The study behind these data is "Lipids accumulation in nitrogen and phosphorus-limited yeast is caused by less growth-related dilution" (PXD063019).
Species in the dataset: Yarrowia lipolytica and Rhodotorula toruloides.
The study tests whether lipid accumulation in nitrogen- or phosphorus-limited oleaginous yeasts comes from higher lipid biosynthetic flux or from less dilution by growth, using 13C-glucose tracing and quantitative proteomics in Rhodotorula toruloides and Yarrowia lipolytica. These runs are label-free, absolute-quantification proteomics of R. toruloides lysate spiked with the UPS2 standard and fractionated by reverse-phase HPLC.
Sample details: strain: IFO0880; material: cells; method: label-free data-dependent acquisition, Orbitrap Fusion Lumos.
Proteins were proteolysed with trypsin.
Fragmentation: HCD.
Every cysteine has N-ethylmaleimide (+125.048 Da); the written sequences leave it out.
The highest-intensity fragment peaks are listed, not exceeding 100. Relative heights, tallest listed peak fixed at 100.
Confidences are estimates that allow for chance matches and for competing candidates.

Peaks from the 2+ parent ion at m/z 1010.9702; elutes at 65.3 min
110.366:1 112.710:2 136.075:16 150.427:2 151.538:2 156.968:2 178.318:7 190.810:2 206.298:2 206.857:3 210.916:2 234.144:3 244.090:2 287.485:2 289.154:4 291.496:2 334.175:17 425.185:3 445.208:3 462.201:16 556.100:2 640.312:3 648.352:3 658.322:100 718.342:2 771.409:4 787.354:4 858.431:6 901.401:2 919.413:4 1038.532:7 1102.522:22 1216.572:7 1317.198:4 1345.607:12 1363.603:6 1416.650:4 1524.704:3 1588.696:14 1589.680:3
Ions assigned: y2 +SK = 234.144 | y3 +C = 462.201 | y5 +PV = 658.322 | y6 +I = 771.409 | y7 +S = 858.431 | y9 +PM[Oxidation] = 1102.522 | y10 +N = 1216.572 | y11 +E = 1345.607 | y12 +A = 1416.650 | y14 +GD = 1588.696 | b3 +GLY = 334.175 | b9 = 919.413 | b13 = 1363.603 | y5-H2O = 640.312 | y9-CH4SO = 1038.532 | y14-CH4SO = 1524.704 | b8-H2O = 787.354 | b9-H2O = 901.401 | internal EN = 244.090 | internal PVC = 425.185 | internal PM[Oxidation]SI = 445.208 | immonium Y = 136.075
Suggested sequence: GLYVGDAENPM[Oxidation]SIPVCSK, probability 0.99
PTMs: oxidation on M11; Intensity explained: 85%; Backbone bonds with an ion: 11 of 17; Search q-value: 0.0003; Residues whose order the peaks leave open: G1-Y3, G5-D6, P10-M11, P14-V15, S17-K18